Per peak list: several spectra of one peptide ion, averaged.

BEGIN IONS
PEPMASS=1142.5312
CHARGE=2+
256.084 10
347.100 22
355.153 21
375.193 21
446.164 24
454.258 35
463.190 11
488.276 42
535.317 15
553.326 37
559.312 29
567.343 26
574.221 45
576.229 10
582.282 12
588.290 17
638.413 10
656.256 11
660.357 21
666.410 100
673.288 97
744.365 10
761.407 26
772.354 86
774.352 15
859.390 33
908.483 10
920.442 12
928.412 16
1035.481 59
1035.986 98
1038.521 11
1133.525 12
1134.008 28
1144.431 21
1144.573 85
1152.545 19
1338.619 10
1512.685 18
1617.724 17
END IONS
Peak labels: 375.193 [y(3)], 488.276 [y(4)], 559.312 [y(5)], 660.357 [y(6)], 761.407 [y(7)], 908.483 [y(8)], 1152.545 [y(10)], 1338.619 [y(11)], 1512.685 [y(13)], 347.100 [b(3)], 446.164 [b(4)], 574.221 [b(5)], 673.288 [b(6)], 772.354 [b(7)], 859.390 [b(8)], 656.256 [b(6)-NH3], 928.412 [b(9)-H2O], 744.365 [a(7)], 1133.525 [parent-H2O^2+], 1134.008 [parent-NH3^2+]
Likeliest peptide: DAC[+57.0215]VQVVSSWDEFTTALNNK
Certainty: near certain, 99%
Bonds covered: 14 of 19 | Residues the ladder does not order: D1-C3, D11-E12, N18-K20

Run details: Material from Zea mays was analysed. Tandem mass spectra were obtained by CID.